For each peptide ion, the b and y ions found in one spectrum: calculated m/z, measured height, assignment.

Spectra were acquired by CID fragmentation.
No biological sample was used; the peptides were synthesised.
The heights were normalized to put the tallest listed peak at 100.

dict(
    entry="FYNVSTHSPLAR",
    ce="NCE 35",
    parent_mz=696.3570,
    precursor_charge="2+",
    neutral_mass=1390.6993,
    peaks={246.156: (2, "y2"), 311.139: (10, "b2"), 340.696: (1, "y6^2"), 359.240: (5, "y3"), 391.219: (3, "y7^2"), 425.182: (33, "b3"), 434.735: (17, "y8^2"), 456.293: (26, "y4"), 468.714: (8, "b8^2"), 484.270: (9, "y9^2"), 517.241: (9, "b9^2"), 524.250: (20, "b4"), 541.291: (47, "y10^2"), 543.325: (42, "y5"), 573.783: (10, "b10^2"), 611.282: (49, "b5"), 622.823: (18, "y11^2"), 680.384: (86, "y6"), 712.330: (5, "b6"), 781.432: (58, "y7"), 849.389: (24, "b7"), 868.464: (100, "y8"), 936.421: (19, "b8"), 967.532: (32, "y9"), 1033.474: (2, "b9"), 1081.575: (13, "y10"), 1146.558: (4, "b10"), 1217.595: (8, "b11"), 1244.638: (4, "y11")}
)

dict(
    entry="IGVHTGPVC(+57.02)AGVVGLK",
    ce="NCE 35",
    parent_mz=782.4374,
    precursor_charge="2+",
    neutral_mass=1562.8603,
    peaks={317.218: (10, "y3"), 407.240: (17, "b4"), 416.287: (10, "y4"), 508.288: (22, "b5"), 565.309: (12, "b6"), 572.377: (5, "y6"), 574.798: (2, "b12^2"), 624.332: (2, "b13^2"), 643.414: (10, "y7"), 647.850: (71, "y13^2"), 652.843: (5, "b14^2"), 697.385: (12, "y14^2"), 709.385: (5, "b15^2"), 725.895: (15, "y15^2"), 761.430: (7, "b8"), 803.444: (10, "y8"), 902.513: (2, "y9"), 921.461: (2, "b9"), 992.498: (5, "b10"), 999.566: (44, "y10"), 1056.587: (100, "y11"), 1148.588: (12, "b12"), 1157.635: (63, "y12"), 1247.656: (20, "b13"), 1417.762: (7, "b15")}
)

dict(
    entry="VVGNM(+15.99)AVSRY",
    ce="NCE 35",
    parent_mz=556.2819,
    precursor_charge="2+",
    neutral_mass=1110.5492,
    peaks={182.081: (5, "y1"), 199.144: (18, "b2"), 256.166: (2, "b3"), 338.182: (11, "y2"), 370.208: (3, "b4"), 371.681: (5, "y6^2"), 425.214: (62, "y3"), 428.703: (3, "y7^2"), 457.213: (36, "y8^2"), 465.745: (49, "b9^2"), 506.748: (34, "y9^2"), 517.244: (9, "b5"), 524.283: (36, "y4"), 588.281: (6, "b6"), 595.320: (26, "y5"), 687.349: (17, "b7"), 742.355: (11, "y6"), 774.381: (2, "b8"), 856.398: (6, "y7"), 913.420: (100, "y8"), 930.483: (3, "b9"), 1012.488: (2, "y9")}
)

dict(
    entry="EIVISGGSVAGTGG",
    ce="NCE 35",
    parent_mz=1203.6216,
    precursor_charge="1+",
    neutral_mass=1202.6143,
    peaks={455.286: (4, "b4"), 548.267: (3, "y7"), 599.340: (8, "b6"), 605.289: (4, "y8"), 656.361: (14, "b7"), 662.310: (14, "y9"), 743.393: (15, "b8"), 749.342: (47, "y10"), 842.462: (42, "b9"), 862.427: (40, "y11"), 913.499: (77, "b10"), 961.495: (19, "y12"), 970.520: (37, "b11"), 1071.568: (100, "b12"), 1074.579: (4, "y13"), 1128.589: (46, "b13")}
)

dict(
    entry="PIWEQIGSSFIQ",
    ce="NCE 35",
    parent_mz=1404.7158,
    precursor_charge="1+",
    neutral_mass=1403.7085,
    peaks={407.229: (1, "y3"), 526.266: (6, "b4"), 638.314: (2, "y6"), 654.325: (15, "b5"), 751.398: (8, "y7"), 767.409: (28, "b6"), 824.430: (12, "b7"), 879.457: (4, "y8"), 911.462: (14, "b8"), 998.494: (24, "b9"), 1008.500: (2, "y9"), 1145.563: (27, "b10"), 1194.579: (12, "y10"), 1258.647: (100, "b11")}
)

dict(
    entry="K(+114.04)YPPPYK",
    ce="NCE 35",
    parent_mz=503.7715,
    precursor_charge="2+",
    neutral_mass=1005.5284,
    peaks={310.176: (1, "y2"), 349.187: (2, "b5^2"), 406.208: (53, "b2"), 407.229: (14, "y3"), 600.314: (3, "b4"), 601.334: (100, "y5"), 764.398: (2, "y6"), 860.430: (3, "b6")}
)

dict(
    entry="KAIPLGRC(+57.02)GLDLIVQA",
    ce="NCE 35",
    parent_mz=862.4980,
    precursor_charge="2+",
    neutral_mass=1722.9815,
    peaks={313.223: (4, "b3"), 317.182: (3, "y3"), 430.266: (1, "y4"), 523.360: (3, "b5"), 533.813: (1, "b10^2"), 543.350: (6, "y5"), 580.382: (1, "b6"), 591.327: (6, "b11^2"), 647.869: (18, "b12^2"), 658.377: (1, "y6"), 704.411: (62, "b13^2"), 706.390: (6, "y13^2"), 736.483: (5, "b7"), 753.945: (100, "b14^2"), 762.932: (14, "y14^2"), 798.451: (19, "y15^2"), 817.974: (91, "b15^2"), 896.513: (1, "b8"), 953.535: (2, "b9"), 988.513: (2, "y9"), 1066.619: (8, "b10"), 1144.614: (2, "y10"), 1181.646: (22, "b11"), 1201.636: (4, "y11"), 1294.730: (7, "b12"), 1314.720: (2, "y12"), 1407.814: (19, "b13"), 1411.773: (35, "y13"), 1506.882: (12, "b14"), 1524.857: (2, "y14"), 1595.894: (2, "y15")}
)

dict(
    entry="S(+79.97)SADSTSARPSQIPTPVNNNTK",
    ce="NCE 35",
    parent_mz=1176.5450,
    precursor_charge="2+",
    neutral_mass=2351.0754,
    peaks={786.410: (3, "y7"), 956.498: (7, "y18^2"), 984.511: (5, "y9"), 1014.011: (2, "y19^2"), 1049.530: (1, "y20^2"), 1093.046: (3, "y21^2"), 1097.595: (1, "y10"), 1127.437: (100, "b11"), 1368.579: (2, "b13"), 1409.738: (2, "y13")}
)

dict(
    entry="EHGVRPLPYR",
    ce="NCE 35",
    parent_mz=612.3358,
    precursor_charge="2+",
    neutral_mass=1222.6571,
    peaks={175.119: (2, "y1"), 267.109: (2, "b2"), 435.235: (4, "y3"), 479.285: (3, "y8^2"), 548.319: (100, "y4"), 579.300: (9, "b5"), 645.372: (11, "y5"), 789.437: (3, "b7"), 1049.553: (8, "b9")}
)

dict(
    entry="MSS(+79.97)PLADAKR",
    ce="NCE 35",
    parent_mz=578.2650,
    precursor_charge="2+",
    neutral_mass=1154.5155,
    peaks={175.119: (3, "y1"), 219.080: (4, "b2"), 280.661: (2, "y5^2"), 303.214: (2, "y2"), 337.203: (1, "y6^2"), 374.251: (15, "y3"), 386.078: (100, "b3"), 469.229: (19, "y8^2"), 483.131: (8, "b4"), 489.278: (15, "y4"), 512.745: (9, "y9^2"), 560.315: (37, "y5"), 596.215: (3, "b5"), 667.252: (2, "b6"), 673.399: (3, "y6"), 770.452: (57, "y7"), 782.279: (4, "b7"), 981.411: (2, "b9"), 1024.482: (1, "y9")}
)

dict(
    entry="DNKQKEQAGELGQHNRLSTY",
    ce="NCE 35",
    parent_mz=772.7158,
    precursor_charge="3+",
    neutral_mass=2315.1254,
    peaks={283.129: (9, "y2"), 358.172: (6, "b3"), 445.728: (18, "y7^2"), 486.231: (15, "b4"), 500.246: (6, "b9^2"), 538.268: (18, "y9^2"), 564.768: (6, "b10^2"), 594.810: (48, "y10^2"), 614.326: (6, "b5"), 621.310: (9, "b11^2"), 639.346: (15, "y5"), 649.820: (36, "b12^2"), 659.331: (6, "y11^2"), 687.842: (21, "y12^2"), 713.850: (15, "b13^2"), 723.360: (24, "y13^2"), 743.368: (9, "b6"), 753.389: (48, "y6"), 782.379: (9, "b14^2"), 787.390: (12, "y14^2"), 839.401: (15, "b15^2"), 851.911: (42, "y15^2"), 871.427: (6, "b7"), 890.448: (52, "y7"), 915.958: (100, "y16^2"), 917.451: (42, "b16^2"), 942.464: (9, "b8"), 973.993: (27, "b17^2"), 979.988: (55, "y17^2"), 999.485: (6, "b9"), 1017.509: (24, "b18^2"), 1018.506: (21, "y8"), 1044.035: (6, "y18^2"), 1075.528: (42, "y9"), 1128.528: (15, "b10"), 1188.612: (12, "y10"), 1241.612: (6, "b11"), 1374.676: (6, "y12"), 1426.692: (3, "b13")}
)

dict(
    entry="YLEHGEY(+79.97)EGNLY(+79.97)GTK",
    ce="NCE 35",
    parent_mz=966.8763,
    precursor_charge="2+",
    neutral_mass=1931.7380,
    peaks={277.155: (2, "b2"), 305.182: (16, "y3"), 406.197: (4, "b3"), 416.684: (2, "y7^2"), 486.679: (3, "b7^2"), 543.256: (26, "b4"), 548.212: (31, "y4"), 579.711: (3, "b9^2"), 600.278: (11, "b5"), 602.720: (4, "y9^2"), 636.732: (3, "b10^2"), 661.296: (16, "y5"), 667.241: (4, "y10^2"), 693.274: (5, "b11^2"), 695.752: (4, "y11^2"), 729.320: (33, "b6"), 764.281: (100, "y12^2"), 775.339: (12, "y6"), 814.789: (9, "b12^2"), 828.803: (8, "y13^2"), 832.360: (51, "y7"), 843.300: (6, "b13^2"), 885.345: (32, "y14^2"), 893.823: (21, "b14^2"), 972.350: (6, "b7"), 1101.392: (42, "b8"), 1158.414: (9, "b9"), 1204.432: (43, "y9"), 1272.457: (24, "b10"), 1333.475: (4, "y10"), 1385.541: (36, "b11"), 1390.496: (92, "y11"), 1527.555: (11, "y12"), 1628.571: (44, "b12"), 1685.592: (10, "b13"), 1769.682: (1, "y14"), 1786.640: (2, "b14")}
)